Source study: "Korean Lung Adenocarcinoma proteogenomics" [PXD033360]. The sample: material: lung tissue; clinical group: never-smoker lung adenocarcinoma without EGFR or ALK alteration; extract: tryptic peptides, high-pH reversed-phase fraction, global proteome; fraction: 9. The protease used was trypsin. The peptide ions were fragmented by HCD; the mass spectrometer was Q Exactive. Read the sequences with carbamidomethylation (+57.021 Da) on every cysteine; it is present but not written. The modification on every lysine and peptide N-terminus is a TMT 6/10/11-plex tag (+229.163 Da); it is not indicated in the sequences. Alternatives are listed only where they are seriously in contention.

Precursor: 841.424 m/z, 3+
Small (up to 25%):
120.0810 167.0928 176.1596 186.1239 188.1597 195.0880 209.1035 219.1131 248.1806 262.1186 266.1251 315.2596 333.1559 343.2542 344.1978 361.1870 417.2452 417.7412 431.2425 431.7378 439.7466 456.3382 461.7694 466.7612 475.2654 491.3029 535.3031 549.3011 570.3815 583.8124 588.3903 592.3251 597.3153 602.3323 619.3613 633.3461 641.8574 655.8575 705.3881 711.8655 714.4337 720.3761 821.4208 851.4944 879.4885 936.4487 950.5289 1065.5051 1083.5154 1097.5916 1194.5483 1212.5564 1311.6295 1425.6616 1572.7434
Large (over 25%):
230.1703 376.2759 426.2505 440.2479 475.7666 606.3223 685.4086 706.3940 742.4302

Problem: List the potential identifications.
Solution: ILNN(+0.98)GHAFNVEFDDSQDK (firm)

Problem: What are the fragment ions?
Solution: 120.0810 = immonium F, 167.0928 = int GH-CO, 195.0880 = int GH, 209.1035 = int HA, 219.1131 = int AF, 230.1703 = whole tag, 262.1186 = int FN, 266.1251 = int GHA, 315.2596 = a1, 333.1559 = int AFN, 343.2542 = b1, 361.1870 = int FNV, 376.2759 = y1, 431.2425 = b6-H2O++, 431.7378 = b6-NH3++, 440.2479 = b6++, 456.3382 = b2, 466.7612 = b7-H2O++, 475.7666 = b7++, 491.3029 = y2, 549.3011 = b8++, 570.3815 = b3, 597.3153 = b9-H2O++, 602.3323 = y3-NH3, 606.3223 = b9++, 619.3613 = y3, 655.8575 = b10++, 685.4086 = b4, 706.3940 = y4, 711.8655 = b11-NH3++, 714.4337 = a5, 720.3761 = b11++, 742.4302 = b5, 821.4208 = y5, 851.4944 = a6, 879.4885 = b6, 936.4487 = y6, 950.5289 = b7, 1065.5051 = y7-H2O, 1083.5154 = y7, 1097.5916 = b8, 1194.5483 = y8-H2O, 1212.5564 = y8, 1311.6295 = y9, 1425.6616 = y10, 1572.7434 = y11

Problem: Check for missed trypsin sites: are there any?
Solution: No.

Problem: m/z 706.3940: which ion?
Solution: Identity of m/z 706.3940: y4 - the last 4 residues (SQDK), charge 1+.

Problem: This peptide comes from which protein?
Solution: Carbonic anhydrase 2 (CA2, P00918), residues 59 to 76.

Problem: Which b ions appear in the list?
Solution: b1, b2, b3, b4, b5, b6, b7, b8, b9, b10 and b11.